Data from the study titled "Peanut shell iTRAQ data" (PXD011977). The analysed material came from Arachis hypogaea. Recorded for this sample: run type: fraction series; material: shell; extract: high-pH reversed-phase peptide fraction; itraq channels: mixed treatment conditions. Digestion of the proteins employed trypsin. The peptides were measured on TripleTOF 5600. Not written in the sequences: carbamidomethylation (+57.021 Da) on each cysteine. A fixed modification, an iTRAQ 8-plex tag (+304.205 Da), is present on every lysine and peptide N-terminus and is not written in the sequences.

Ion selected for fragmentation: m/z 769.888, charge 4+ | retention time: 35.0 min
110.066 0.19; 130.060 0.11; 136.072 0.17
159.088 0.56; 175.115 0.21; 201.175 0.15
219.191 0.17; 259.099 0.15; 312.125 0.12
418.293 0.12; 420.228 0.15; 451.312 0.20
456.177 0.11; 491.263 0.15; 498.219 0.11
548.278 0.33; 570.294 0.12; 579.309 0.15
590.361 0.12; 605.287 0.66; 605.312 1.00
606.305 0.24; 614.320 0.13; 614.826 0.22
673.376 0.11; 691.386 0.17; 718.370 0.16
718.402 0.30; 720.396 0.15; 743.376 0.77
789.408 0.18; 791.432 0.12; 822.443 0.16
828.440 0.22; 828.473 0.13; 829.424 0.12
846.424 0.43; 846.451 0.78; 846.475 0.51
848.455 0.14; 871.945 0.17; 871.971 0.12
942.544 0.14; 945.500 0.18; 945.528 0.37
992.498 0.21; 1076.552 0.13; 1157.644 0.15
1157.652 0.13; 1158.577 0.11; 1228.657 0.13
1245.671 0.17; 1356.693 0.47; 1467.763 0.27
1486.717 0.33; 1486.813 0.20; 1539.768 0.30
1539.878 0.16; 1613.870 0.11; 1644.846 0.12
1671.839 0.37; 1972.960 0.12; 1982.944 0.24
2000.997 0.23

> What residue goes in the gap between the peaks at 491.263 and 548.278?
Peak-to-peak difference 57.015; matches glycine (G), residue mass 57.021.

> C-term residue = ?
R (arginine).

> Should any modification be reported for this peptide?
The answer is no.

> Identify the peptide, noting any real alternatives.
DAVTHLTDAQEWAGGGSMVGALGGSTQR
Certainty: high, 99%

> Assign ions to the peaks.
mz,ion
491.26,y4
548.28,y5
570.29,b8-H2O++
579.31,b8++
605.31,y6
614.83,b9++
673.38,b4-H2O
691.39,b4
743.38,b11++
789.41,y8
828.44,b5
829.42,y9-NH3
846.45,y9
871.95,b13++
945.50,y10
1076.55,y11
1228.66,b9
1356.69,b10
1467.76,b11-H2O
1671.84,b12
1972.96,a17
1982.94,b17-H2O
2001.00,b17

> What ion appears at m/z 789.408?
The signal at m/z 789.408 corresponds to y8, namely the last 8 residues (ALGGSTQR), charge 1+.

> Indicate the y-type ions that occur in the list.
y4, y5, y6, y8, y9, y10 and y11.

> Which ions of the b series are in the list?
b4, b5, b8, b9, b10, b11, b12, b13 and b17.